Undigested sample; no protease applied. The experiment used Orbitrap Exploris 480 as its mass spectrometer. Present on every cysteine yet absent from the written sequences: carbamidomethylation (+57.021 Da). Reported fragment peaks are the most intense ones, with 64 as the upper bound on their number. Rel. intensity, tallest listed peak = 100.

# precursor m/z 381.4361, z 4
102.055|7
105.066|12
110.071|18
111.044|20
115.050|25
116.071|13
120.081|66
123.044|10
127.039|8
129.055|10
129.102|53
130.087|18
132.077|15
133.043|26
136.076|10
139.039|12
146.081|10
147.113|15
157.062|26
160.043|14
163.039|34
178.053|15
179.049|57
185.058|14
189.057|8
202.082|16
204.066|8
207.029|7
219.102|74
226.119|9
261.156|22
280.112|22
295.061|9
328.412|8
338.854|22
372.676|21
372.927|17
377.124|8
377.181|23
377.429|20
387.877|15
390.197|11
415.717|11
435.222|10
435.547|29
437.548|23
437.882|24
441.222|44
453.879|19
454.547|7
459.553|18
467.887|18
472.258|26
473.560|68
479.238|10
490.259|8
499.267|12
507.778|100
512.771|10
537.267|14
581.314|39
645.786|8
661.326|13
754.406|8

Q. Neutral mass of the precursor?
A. Neutral mass = 4 × (m/z − 1.00728) = 1521.715 Da.

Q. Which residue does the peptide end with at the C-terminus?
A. That is lysine (K).

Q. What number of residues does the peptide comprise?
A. 12 residues long.

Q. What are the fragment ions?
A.
507.778,y8++
120.081,immonium F
129.102,y1-H2O
441.222,y10+++
581.314,y9++
133.043,immonium C(cam)
472.258,y7++
377.181,precursor-NH3++++
261.156,y2
338.854,y8+++
377.429,precursor-NH3++++ 13C
110.071,immonium H
130.087,y1-NH3
202.082,b2
147.113,y1
387.877,y9+++
537.267,y4
185.058,b2-NH3
661.326,y10++
499.267,y8-NH3++
390.197,y3
415.717,y6++
479.238,y11+++
102.055,immonium E

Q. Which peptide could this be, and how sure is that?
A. SNCFAIRHFENK [0.99]

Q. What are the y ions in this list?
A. y1, y2, y3, y4, y6, y7, y8, y9, y10 and y11.

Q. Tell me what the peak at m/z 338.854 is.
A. m/z 338.854 is labelled y8+++, which refers to the last 8 residues (AIRHFENK), charge 3+.